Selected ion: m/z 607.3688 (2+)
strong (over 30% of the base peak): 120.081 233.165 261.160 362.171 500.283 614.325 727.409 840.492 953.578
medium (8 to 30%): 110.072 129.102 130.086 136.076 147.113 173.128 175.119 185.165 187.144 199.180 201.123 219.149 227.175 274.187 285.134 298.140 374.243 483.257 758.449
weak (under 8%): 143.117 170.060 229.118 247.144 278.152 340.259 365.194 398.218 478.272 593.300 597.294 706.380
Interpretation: FLLLLNPEVR
Probability correct: 0.99
PTMs: none
Molecular formula: C58H96N14O14
Monoisotopic mass: 1212.7230 Da
Intensity explained: 71%
Backbone bonds with an ion: 7 of 9
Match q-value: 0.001
Neutral mass: 1212.723 Da
Annotation: [(175.119, "y1"), (274.187, "y2"), (500.283, "y4"), (614.325, "y5"), (727.409, "y6"), (840.492, "y7"), (953.578, "y8"), (261.160, "b2"), (374.243, "b3"), (483.257, "y4-NH3"), (597.294, "y5-NH3"), (233.165, "a2"), (199.180, "LL-CO internal"), (201.123, "EV-CO internal"), (227.175, "LL internal"), (229.118, "EV internal"), (340.259, "LLL internal"), (120.081, "imm F")]

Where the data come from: Species in the dataset: Spodoptera frugiperda and Trichoplusia ni. The protease here was trypsin. Peaks come from MaxQuant's processed lists, in which most multiply charged fragments are given as 1+.